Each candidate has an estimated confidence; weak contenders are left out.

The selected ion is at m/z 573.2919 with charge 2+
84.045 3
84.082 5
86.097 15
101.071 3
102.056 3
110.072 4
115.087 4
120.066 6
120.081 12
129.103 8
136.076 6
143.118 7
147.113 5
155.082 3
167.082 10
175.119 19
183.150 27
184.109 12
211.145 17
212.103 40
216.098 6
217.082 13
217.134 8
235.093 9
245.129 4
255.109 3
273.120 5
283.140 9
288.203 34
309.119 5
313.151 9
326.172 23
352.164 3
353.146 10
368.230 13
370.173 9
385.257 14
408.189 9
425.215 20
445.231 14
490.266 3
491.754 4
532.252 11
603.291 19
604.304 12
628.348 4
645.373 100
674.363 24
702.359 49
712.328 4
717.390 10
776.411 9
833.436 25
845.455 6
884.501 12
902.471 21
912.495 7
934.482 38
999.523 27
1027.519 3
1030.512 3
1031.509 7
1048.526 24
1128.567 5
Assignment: PNTGMPYPLR, very strong, 99%
PTMs: none; Monoisotopic mass: 1144.5699 Da; Explained intensity: 53%; Bond coverage: 8 of 9; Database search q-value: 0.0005; Source protein: Biotin carboxylase (SMACR_09567, A0A8S8ZG96); Residues: 1450-1459; Taxon: Sordaria macrospora; Observed mass: 1144.569 Da
Fragment ions: 86.097 [immonium L/I]; 136.076 [immonium Y]; 175.119 [y1]; 183.150 [internal-PL-CO]; 184.109 [a2]; 211.145 [internal-PL]; 212.103 [b2]; 216.098 [internal-NT]; 255.109 [internal-NTG-H2O]; 273.120 [internal-NTG]; 288.203 [y2]; 313.151 [b3]; 352.164 [b4-H2O]; 353.146 [b4-NH3]; 368.230 [y3-NH3]; 370.173 [b4]; 385.257 [y3]; 628.348 [y5-NH3]; 645.373 [y5]; 776.411 [y6]; 833.436 [y7]; 934.482 [y8]; 1030.512 [y9-H2O]; 1031.509 [y9-NH3]; 1048.526 [y9]

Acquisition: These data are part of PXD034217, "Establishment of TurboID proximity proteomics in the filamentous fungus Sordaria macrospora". The specimen is from Sordaria macrospora. Mycelium ground in liquid nitrogen, lysed, SDS-denatured; biotinylated proteins enriched on Strep-Tactin Sepharose, short SDS-PAGE, in-gel trypsin digest, C18 StageTips; nanoLC C18 50 cm, Q Exactive HF, HCD, label-free quantification (MaxQuant). The sample: material: mycelium; medium: Sordaria Westergaard's medium with 50 nM biotin and 40 mg/L arginine; time: 4 days growth; treatment: biotin boost 10 µM, 30 min; extract: biotin affinity purification (Strep-Tactin). The protease here was trypsin. Spectrometer: Q Exactive HF. Processing: isotope clusters collapsed and converted to charge 1; other peaks left as measured.